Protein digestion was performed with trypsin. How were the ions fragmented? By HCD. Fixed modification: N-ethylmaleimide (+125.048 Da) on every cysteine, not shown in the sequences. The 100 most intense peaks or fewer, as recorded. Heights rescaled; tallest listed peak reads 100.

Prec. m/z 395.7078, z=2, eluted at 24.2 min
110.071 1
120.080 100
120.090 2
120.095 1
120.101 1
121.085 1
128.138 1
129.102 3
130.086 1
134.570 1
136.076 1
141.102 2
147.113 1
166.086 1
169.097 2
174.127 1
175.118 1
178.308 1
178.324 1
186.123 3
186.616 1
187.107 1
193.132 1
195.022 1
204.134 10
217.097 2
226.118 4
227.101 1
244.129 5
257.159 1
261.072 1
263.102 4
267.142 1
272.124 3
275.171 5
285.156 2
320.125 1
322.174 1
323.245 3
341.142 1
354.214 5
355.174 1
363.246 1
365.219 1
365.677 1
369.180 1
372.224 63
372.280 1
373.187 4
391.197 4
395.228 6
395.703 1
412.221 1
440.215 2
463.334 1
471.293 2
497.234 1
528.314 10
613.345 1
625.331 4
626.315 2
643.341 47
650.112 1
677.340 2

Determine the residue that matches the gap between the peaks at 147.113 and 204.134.
Observed 57.021, residue mass 57.021, matched to glycine (G).

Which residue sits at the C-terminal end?
K (lysine).

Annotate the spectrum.
147.113 → y1
204.134 → y2
275.171 → y3
372.224 → y4
186.616 → y4++
471.293 → y5
528.314 → y6
643.341 → y7
322.174 → y7++
263.102 → b2
320.125 → b3
129.102 → y1-H2O
130.086 → y1-NH3
186.123 → y2-H2O
187.107 → y2-NH3
257.159 → y3-H2O
354.214 → y4-H2O
625.331 → y7-H2O
626.315 → y7-NH3
141.102 → internal-PA-CO
169.097 → internal-PA
226.118 → internal-PAG
272.124 → internal-DGV
120.080 → imm F

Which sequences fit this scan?
  FDGVPAGK (0.99)